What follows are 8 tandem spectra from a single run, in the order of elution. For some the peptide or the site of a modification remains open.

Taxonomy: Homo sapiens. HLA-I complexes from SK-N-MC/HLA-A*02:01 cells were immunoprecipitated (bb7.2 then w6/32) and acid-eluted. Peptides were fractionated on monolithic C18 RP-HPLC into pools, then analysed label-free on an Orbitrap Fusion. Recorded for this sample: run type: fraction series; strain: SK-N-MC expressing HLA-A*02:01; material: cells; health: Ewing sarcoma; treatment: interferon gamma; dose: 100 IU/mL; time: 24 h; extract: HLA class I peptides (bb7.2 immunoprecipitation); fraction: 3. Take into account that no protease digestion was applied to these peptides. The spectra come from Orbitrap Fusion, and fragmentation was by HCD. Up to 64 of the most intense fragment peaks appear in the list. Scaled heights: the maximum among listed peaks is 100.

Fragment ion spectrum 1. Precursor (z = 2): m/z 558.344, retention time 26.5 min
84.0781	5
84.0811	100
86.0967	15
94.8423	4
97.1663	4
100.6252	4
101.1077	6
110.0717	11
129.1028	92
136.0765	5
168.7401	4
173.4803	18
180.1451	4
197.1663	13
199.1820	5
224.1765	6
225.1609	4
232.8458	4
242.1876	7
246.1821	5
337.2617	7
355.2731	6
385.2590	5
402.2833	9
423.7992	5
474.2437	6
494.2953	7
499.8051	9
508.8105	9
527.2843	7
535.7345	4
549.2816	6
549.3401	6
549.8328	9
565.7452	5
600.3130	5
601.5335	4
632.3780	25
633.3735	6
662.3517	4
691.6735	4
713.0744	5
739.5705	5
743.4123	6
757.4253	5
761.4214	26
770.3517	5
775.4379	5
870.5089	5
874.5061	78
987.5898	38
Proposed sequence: KLLETERKV
Confidence in the match: 99%
Chemical formula: C49H90N14O15
Intensity explained: 59%
Bonds covered: 7 of 8
Order not fixed by the main ion series: T5-E6
Assigned peaks: imm. K-NH3 at 84.0811, imm. L/I at 86.0967, a(1)+ at 101.1077, b(2)-H2O+ at 224.1765, b(2)-NH3+ at 225.1609, b(2)+ at 242.1876, y(2)+ at 246.1821, b(3)-H2O+ at 337.2617, b(3)+ at 355.2731, y(3)-NH3+ at 385.2590, y(3)+ at 402.2833, y(8)++ at 494.2953, b(8)++ at 499.8051, parent-H2O++ at 549.3401, parent-NH3++ at 549.8328, y(5)+ at 632.3780, y(6)-H2O+ at 743.4123, y(6)+ at 761.4214, b(7)+ at 870.5089, y(7)+ at 874.5061, y(8)+ at 987.5898

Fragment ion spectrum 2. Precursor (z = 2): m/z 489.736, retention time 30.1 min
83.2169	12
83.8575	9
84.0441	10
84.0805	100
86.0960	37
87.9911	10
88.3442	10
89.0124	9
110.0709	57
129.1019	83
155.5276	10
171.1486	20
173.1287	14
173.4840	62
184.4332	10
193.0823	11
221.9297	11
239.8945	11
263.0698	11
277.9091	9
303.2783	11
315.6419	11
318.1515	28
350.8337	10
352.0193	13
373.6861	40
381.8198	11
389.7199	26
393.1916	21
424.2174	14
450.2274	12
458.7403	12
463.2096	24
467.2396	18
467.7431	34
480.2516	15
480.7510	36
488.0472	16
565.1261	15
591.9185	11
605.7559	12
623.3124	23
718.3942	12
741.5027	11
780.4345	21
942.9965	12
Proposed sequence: unknown

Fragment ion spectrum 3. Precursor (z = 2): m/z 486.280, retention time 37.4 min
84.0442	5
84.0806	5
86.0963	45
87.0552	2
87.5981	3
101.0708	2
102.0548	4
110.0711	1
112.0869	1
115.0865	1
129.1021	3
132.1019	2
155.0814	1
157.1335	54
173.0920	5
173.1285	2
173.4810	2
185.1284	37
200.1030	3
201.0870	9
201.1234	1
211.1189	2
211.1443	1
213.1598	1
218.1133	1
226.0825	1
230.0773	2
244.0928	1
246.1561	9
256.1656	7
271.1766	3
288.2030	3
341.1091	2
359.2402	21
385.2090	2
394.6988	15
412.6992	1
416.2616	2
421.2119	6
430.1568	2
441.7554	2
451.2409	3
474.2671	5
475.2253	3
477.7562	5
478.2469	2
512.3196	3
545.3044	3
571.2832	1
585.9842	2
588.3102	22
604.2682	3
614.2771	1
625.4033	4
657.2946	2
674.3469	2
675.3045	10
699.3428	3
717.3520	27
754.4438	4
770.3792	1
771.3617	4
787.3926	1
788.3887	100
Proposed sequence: KLQAALEQA
Confidence in the match: 55%
Assigned peaks: imm. E-H2O at 84.0442, imm. K-NH3 at 84.0806, imm. L/I at 86.0963, imm. Q at 101.0708, imm. E at 102.0548, y(2)-H2O+ at 200.1030, y(2)-NH3+ at 201.0870, y(2)+ at 218.1133, b(8)++ at 441.7554, b(5)+ at 512.3196, b(6)+ at 625.4033, b(7)+ at 754.4438
Probably mixed in: ALAENDARL/2 at m/z 486.76, with y(1)+ at 132.1019, b(2)+ at 185.1284, b(3)+ at 256.1656, y(2)+ at 288.2030, y(3)+ at 359.2402, b(4)+ at 385.2090, y(4)+ at 474.2671, y(5)+ at 588.3102, b(6)+ at 614.2771, y(6)+ at 717.3520, y(7)+ at 788.3887

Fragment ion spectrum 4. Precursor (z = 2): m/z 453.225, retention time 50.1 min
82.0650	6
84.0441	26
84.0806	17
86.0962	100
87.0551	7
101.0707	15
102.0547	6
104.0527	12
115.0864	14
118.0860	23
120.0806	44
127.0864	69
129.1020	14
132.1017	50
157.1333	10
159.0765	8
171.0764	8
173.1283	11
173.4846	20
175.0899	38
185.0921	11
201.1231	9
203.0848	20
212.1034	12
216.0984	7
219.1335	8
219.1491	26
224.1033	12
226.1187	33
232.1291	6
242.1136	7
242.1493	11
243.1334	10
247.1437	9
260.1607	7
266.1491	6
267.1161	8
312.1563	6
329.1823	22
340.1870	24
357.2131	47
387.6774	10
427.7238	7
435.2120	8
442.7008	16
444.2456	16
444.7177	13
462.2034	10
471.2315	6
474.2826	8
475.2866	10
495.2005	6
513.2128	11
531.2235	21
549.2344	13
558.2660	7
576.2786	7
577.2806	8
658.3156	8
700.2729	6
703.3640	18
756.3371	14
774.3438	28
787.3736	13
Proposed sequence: unassigned

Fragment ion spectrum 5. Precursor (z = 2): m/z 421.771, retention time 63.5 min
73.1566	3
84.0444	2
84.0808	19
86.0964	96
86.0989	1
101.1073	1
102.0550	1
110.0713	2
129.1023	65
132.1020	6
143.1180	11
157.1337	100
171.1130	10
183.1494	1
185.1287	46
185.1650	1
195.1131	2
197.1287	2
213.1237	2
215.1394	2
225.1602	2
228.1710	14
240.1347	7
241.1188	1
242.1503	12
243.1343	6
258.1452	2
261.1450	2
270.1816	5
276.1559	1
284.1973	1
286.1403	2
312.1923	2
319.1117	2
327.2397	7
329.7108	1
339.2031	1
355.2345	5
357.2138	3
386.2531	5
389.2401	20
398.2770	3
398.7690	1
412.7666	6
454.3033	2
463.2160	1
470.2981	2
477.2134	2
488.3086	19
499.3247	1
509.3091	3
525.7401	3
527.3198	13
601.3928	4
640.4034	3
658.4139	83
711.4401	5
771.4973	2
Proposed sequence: ALGLVKEL
Confidence in the match: 98%
Chemical formula: C39H71N9O11
Intensity explained: 82%
Bonds covered: 7 of 7
Order not fixed by the main ion series: none
Assigned peaks: imm. E-H2O at 84.0444, imm. K-NH3 at 84.0808, imm. L/I at 86.0964, imm. K at 101.1073, imm. E at 102.0550, y(1)+ at 132.1020, LG-CO internal at 143.1180, a(2)+ at 157.1337, LG internal at 171.1130, b(2)+ at 185.1287, VK internal at 228.1710, KE-H2O internal at 240.1347, b(3)+ at 242.1503, y(2)-H2O+ at 243.1343, KE internal at 258.1452, y(2)+ at 261.1450, GLV internal at 270.1816, LGL internal at 284.1973, a(4)+ at 327.2397, y(6)++ at 329.7108, VKE-H2O internal at 339.2031, b(4)+ at 355.2345, VKE internal at 357.2138, y(7)++ at 386.2531, y(3)+ at 389.2401, GLVK internal at 398.2770, parent-H2O++ at 412.7666, b(5)+ at 454.3033, y(4)-H2O+ at 470.2981, y(4)+ at 488.3086, y(5)+ at 601.3928, y(6)-H2O+ at 640.4034, y(6)+ at 658.4139, b(7)+ at 711.4401, y(7)+ at 771.4973

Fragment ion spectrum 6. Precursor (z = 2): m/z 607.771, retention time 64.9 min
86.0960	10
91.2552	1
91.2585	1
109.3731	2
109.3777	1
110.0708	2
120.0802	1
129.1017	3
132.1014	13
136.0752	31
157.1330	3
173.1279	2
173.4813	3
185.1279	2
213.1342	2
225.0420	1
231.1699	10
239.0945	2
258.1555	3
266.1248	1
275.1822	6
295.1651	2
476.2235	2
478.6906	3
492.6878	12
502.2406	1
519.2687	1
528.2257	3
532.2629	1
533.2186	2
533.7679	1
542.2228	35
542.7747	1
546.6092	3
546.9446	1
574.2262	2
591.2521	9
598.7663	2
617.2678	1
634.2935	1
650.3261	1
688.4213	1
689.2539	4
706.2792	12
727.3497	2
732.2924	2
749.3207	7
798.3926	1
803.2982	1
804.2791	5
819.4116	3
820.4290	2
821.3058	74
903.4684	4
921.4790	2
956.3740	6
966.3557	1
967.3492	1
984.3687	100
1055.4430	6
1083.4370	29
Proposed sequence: none found

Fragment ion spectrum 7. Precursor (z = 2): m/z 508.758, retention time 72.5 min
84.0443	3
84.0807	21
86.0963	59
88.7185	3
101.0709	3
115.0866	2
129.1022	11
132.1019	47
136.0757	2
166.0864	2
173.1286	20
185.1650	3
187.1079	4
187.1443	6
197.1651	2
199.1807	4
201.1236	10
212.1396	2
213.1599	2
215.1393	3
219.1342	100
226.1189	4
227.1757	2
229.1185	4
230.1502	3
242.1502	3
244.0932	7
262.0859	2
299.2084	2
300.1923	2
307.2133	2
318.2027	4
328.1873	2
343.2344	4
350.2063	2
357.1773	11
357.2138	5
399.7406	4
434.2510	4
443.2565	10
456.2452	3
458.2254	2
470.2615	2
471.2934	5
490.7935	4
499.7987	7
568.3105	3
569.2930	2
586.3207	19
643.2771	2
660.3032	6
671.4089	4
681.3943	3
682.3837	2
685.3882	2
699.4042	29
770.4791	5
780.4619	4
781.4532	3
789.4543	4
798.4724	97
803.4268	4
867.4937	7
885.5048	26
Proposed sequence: none found
A peptide near this m/z would explain some peaks: KTIQDLVSL/2 at m/z 508.80, with y(1)+ at 132.1019, y(2)+ at 219.1342, b(2)+ at 230.1502, y(3)+ at 318.2027, b(3)+ at 343.2344, b(4)+ at 471.2934, b(5)+ at 586.3207, b(6)+ at 699.4042, b(7)+ at 798.4724, b(8)+ at 885.5048

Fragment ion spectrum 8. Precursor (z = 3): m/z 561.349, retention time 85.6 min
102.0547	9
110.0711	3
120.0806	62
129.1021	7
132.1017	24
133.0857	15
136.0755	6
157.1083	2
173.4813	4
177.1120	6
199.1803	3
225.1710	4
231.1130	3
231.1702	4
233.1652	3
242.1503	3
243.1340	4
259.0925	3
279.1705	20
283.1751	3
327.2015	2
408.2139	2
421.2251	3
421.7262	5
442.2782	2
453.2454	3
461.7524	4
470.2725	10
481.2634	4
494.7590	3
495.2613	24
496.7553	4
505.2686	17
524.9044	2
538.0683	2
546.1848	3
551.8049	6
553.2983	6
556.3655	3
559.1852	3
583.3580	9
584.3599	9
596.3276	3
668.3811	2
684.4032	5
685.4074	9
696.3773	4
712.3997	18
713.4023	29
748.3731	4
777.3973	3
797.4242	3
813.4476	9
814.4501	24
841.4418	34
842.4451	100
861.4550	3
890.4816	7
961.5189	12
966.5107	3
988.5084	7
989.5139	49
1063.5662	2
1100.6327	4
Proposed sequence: unknown
A peptide near this m/z would explain some peaks: RLAELEEFI/2 at m/z 560.31, with y(1)+ at 132.1017, y(2)+ at 279.1705, y(3)+ at 408.2139, b(4)+ at 470.2725, b(5)+ at 583.3580, b(6)+ at 712.3997, b(7)+ at 841.4418, b(8)+ at 988.5084